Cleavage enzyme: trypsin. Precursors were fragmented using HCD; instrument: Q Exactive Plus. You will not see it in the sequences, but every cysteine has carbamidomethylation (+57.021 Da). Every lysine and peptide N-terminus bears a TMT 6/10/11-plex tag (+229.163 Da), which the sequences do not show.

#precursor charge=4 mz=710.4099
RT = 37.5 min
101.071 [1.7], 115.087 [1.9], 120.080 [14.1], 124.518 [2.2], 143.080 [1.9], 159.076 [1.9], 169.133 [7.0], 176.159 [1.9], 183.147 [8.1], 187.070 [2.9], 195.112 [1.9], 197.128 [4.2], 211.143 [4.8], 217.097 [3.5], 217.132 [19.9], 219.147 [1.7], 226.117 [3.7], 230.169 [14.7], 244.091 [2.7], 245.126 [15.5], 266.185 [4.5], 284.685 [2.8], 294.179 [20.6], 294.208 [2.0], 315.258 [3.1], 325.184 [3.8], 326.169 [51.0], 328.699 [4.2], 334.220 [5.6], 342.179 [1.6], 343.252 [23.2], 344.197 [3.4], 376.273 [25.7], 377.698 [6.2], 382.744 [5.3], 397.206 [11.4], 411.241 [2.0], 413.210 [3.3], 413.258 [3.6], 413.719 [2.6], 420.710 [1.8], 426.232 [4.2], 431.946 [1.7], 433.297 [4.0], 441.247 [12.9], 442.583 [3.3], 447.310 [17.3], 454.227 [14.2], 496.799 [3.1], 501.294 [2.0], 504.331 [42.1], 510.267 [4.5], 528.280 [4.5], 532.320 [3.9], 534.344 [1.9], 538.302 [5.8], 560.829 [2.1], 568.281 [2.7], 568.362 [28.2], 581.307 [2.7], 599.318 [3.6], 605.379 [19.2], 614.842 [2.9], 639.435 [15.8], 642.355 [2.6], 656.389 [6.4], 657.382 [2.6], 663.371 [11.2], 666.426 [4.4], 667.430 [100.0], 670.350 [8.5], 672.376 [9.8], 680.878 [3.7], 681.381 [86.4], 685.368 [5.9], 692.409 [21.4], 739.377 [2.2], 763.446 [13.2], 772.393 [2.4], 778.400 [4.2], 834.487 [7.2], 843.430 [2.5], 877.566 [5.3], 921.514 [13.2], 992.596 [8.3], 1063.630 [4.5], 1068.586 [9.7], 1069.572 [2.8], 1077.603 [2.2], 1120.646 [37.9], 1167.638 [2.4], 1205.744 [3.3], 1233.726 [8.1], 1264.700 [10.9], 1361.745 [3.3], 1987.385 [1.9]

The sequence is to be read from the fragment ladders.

The precursor's neutral mass is 2837.610 Da, given m/z 710.4099 and charge 4+.

Series: y; read from: C-terminus; start: water plus a proton (19.018):
y1 376.273: +357.255 = K(+229.16)
y2 447.310: +71.037 = A
y3 504.331: +57.021 = G
y4 605.379: +101.048 = T
y5 692.409: +87.030 = S
y6 763.446: +71.037 = A
y7 834.487: +71.041 = A
y8 921.514: +87.027 = S
y9 1068.586: +147.072 = F
y11 1264.700: +196.114 = a gap consistent with P + V
y12 1361.745: +97.045 = P
Mass difference, last y ion to MH+: 1476.87 = unidentified residues

Here is the b series, read from the N-terminus and starting from a proton (1.007):
b1 343.252: +342.245 = L/I with the terminal +229.16
b3 568.362: +225.110 = a gap consistent with P + Q
b4 667.430: +99.068 = V
b6 877.566: +210.136 = a gap consistent with L/I + P
b7 992.596: +115.030 = D
b8 1063.630: +71.034 = A
b9 1120.646: +57.016 = G
b10 1233.726: +113.080 = L/I

Between the cleavages of b 1233.726 and y 1361.745, by the precursor mass: 244.15 = unidentified residues

That gives L<gap 225.110>V<gap 210.136>DAGL<gap 244.15>P<gap 196.114>FSAASTGAK; these steps do not settle the rest. L is written for L/I.

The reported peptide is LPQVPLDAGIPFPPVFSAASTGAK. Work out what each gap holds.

225.110 = PQ (calculated 225.111)
210.136 = PL (calculated 210.137)
244.15 = PF (calculated 244.121)
196.114 = PV (calculated 196.121)
The peptide's calculated mass is 2837.610 Da.

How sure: very strong
Marked peaks:
ion	m/z
imm(Q)	101.07
int(AA-CO)	115.09
imm(F)	120.08
int(AA)	143.08
int(SA)	159.08
int(VP-CO)	169.13
int(PL-CO)	183.15
int(DA)	187.07
int(PP)	195.11
int(VP)	197.13
int(PL)	211.14
int(PF-CO)	217.13
int(PQ)	226.12
cleaved tag	230.17
int(DAG)	244.09
int(PF)	245.13
int(PPV)	294.18
a1	315.26
int(PQV)	325.18
int(PLD)	326.17
int(PFP)	342.18
b1	343.25
int(PVF)	344.20
y1	376.27
int(PLDA)	397.21
int(FPPV)	441.25
y2	447.31
int(PLDAG)	454.23
y3	504.33
int(PPVFS)	528.28
int(PFPPV)	538.30
b3	568.36
int(PPVFSA)	599.32
y4	605.38
a4	639.44
b4	667.43
y12-H2O++	672.38
y12++	681.38
int(PFPPVF)	685.37
y5	692.41
y6	763.45
y7	834.49
b6	877.57
y8	921.51
b7	992.60
b8	1063.63
y9	1068.59
b9	1120.65
a10	1205.74
b10	1233.73
y11	1264.70
y12	1361.75